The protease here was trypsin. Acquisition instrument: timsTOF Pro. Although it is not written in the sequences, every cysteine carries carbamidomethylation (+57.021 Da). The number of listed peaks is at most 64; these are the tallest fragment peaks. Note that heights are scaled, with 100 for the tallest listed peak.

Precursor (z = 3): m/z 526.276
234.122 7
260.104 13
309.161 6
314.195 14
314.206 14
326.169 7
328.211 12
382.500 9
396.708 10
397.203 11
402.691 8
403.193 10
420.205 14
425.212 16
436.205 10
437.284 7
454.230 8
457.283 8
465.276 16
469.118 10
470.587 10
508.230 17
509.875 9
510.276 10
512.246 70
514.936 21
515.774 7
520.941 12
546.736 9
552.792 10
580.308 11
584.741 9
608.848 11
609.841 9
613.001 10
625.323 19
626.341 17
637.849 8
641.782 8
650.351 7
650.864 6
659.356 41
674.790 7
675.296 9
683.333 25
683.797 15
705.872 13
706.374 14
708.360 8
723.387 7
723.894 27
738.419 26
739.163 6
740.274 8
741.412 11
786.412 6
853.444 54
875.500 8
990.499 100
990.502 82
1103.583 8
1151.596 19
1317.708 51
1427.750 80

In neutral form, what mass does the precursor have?
1575.806 Da [(m/z − 1.00728) × 3].

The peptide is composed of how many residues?
Peptide length = 13 residues.

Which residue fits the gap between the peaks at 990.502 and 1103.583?
The residue mass of leucine or isoleucine (L/I) is 113.084, which matches the gap of 113.081.

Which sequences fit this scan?
MQTLIHDLLSYSR
Posterior probability: 99%

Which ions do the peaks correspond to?
260.10 -> b2 | 314.21 -> int. LLS | 420.21 -> b7++ | 425.21 -> y3 | 512.25 -> y4 | 608.85 -> y10++ | 625.32 -> y5 | 650.35 -> y11-H2O++ | 659.36 -> y11++ | 706.37 -> b6-H2O | 723.39 -> y12++ | 738.42 -> y6 | 853.44 -> y7 | 990.50 -> y8 | 1103.58 -> y9 | 1317.71 -> y11 | 1427.75 -> y12-H2O

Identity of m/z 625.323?
m/z 625.323 is y5: the last 5 residues (LSYSR), charge 1+.

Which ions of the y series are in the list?
y3, y4, y5, y6, y7, y8, y9, y10, y11 and y12.

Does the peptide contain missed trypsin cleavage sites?
Missed cleavages: none.

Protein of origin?
histidine kinase (SAMN05444388_102406, A0A1M5J6Y5), residues 1158 to 1170.